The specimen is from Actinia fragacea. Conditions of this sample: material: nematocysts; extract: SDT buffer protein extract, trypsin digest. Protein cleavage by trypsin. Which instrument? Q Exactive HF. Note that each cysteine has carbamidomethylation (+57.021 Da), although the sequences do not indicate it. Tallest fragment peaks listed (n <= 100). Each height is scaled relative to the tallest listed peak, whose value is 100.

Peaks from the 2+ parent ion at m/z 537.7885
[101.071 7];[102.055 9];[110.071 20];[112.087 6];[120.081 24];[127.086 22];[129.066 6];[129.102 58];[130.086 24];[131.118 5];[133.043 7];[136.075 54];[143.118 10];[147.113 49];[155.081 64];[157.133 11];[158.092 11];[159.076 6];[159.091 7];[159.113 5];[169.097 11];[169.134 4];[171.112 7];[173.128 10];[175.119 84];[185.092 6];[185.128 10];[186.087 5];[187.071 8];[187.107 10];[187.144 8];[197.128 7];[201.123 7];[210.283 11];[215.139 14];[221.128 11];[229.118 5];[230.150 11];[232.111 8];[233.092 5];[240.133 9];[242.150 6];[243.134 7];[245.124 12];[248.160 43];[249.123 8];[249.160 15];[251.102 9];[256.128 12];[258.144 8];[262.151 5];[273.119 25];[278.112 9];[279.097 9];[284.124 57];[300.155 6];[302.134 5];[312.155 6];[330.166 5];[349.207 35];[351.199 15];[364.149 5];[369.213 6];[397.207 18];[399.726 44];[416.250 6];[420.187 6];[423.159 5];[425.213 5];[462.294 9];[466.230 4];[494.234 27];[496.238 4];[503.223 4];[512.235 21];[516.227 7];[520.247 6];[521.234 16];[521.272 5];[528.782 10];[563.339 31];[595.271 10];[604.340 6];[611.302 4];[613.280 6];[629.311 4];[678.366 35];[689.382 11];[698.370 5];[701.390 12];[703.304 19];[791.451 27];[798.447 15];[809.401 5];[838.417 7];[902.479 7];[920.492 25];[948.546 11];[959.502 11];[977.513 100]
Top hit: PGELDTLTTK
Confidence: 99%
Alternatives: -
Modifications: none
Theoretical neutral mass: 1073.5605 Da
Backbone bonds with an ion: 9 of 9
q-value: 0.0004
Peaks accounted for:
* 147.113 = y1
* 248.160 = y2
* 349.207 = y3
* 462.294 = y4
* 563.339 = y5
* 678.366 = y6
* 791.451 = y7
* 920.492 = y8
* 977.513 = y9
* 155.081 = b2
* 284.124 = b3
* 397.207 = b4
* 512.235 = b5
* 613.280 = b6
* 129.102 = y1-H2O
* 130.086 = y1-NH3
* 230.150 = y2-H2O
* 902.479 = y8-H2O
* 959.502 = y9-H2O
* 595.271 = b6-H2O
* 809.401 = b8-H2O
* 127.086 = a2
* 256.128 = a3
* 369.213 = a4
* 528.782 = prec-H2O 2+
* 159.076 = int GE-CO
* 187.071 = int GE
* 187.144 = int TL-CO
* 197.128 = int TL-H2O
* 201.123 = int LD-CO
* 215.139 = int TL
* 229.118 = int LD
* 243.134 = int EL
* 300.155 = int GEL
* 312.155 = int LDT-H2O
* 330.166 = int LDT
* 102.055 = immonium E